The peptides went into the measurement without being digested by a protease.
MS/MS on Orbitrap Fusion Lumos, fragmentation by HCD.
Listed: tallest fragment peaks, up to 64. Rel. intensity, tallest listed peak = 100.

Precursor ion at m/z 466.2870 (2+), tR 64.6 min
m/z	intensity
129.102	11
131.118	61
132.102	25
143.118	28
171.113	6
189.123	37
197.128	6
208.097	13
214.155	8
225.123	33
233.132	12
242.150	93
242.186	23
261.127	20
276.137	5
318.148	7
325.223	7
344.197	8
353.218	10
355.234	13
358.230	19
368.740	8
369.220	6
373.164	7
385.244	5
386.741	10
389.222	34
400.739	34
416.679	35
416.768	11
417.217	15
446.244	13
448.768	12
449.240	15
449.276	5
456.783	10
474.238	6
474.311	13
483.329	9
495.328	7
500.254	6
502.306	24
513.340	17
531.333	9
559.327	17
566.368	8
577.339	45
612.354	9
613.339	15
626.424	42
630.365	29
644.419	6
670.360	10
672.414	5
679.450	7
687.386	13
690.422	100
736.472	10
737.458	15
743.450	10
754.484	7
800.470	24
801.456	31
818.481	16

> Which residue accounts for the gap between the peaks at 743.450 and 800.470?
The gap equals 57.020 and corresponds to glycine (G), which has a residue mass of 57.021.

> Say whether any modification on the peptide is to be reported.
Yes. The peptide carries the following: oxidation on M5.

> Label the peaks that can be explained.
132.10 y1 | 189.12 y2 | 449.24 y4 | 577.34 y5 | 690.42 y6 | 818.48 y7 | 242.15 b2 | 355.23 b3 | 483.33 b4 | 630.37 b5 | 743.45 b6 | 800.47 b7 | 400.74 b7²⁺ | 171.11 y2-H2O | 385.24 y4-CH4SO | 513.34 y5-CH4SO | 626.42 y6-CH4SO | 754.48 y7-CH4SO | 801.46 y7-NH3 | 225.12 b2-NH3 | 566.37 b5-CH4SO | 612.35 b5-H2O | 613.34 b5-NH3 | 679.45 b6-CH4SO | 736.47 b7-CH4SO | 214.16 a2 | 233.13 internal-M(ox)I-CO | 242.19 internal-LK | 261.13 internal-M(ox)I | 276.14 internal-KM(ox) | 318.15 internal-M(ox)IG | 389.22 internal-LKM(ox) | 446.24 internal-KM(ox)IG | 502.31 internal-LKM(ox)I

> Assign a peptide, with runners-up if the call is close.
LQLKM(ox)IGI (prob. 99%)

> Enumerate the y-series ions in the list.
y1, y2, y4, y5, y6 and y7.

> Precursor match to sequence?
Theory gives m/z 466.2859; the error is then +2.4 ppm.